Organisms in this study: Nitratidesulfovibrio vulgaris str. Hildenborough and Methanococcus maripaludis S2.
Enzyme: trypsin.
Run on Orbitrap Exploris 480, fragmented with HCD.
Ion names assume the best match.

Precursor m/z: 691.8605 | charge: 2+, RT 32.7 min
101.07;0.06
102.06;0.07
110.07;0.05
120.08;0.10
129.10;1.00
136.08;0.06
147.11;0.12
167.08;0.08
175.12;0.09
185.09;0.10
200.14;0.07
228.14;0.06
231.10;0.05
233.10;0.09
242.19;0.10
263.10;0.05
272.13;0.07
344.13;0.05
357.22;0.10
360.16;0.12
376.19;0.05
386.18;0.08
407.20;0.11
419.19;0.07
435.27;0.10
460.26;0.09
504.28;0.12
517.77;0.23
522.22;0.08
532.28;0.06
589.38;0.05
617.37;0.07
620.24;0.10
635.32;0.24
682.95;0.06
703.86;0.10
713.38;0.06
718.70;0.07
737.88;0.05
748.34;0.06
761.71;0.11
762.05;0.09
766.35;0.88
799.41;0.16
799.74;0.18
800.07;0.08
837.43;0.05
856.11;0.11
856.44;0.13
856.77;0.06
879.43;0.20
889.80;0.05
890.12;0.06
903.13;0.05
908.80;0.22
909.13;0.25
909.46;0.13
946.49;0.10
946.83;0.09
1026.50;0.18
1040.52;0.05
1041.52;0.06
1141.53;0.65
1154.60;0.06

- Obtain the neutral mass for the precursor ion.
  Mass (neutral) 1381.706 Da, computed as (m/z − 1.00728) × 2.

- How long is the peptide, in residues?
  Residue count: 11.

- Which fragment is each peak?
  Imm-E 102.06, Imm-F 120.08, y1-H2O 129.10, y1 147.11, b2 242.19, b3 357.22, int. PFD 360.16, int. DFL 376.19, y3 407.20, b4 504.28, y4 522.22, a5 589.38, b5 617.37, int. PFDME 620.24, y10²⁺ 635.32, y6-H2O 748.34, y6 766.35, y7 879.43, y8 1026.50, y9 1141.53

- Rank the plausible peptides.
  IKDFLPFDMEK (very high)

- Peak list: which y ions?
  y1, y3, y4, y6, y7, y8, y9 and y10.

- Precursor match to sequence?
  Error +8.1 ppm vs. calculated m/z 691.8549.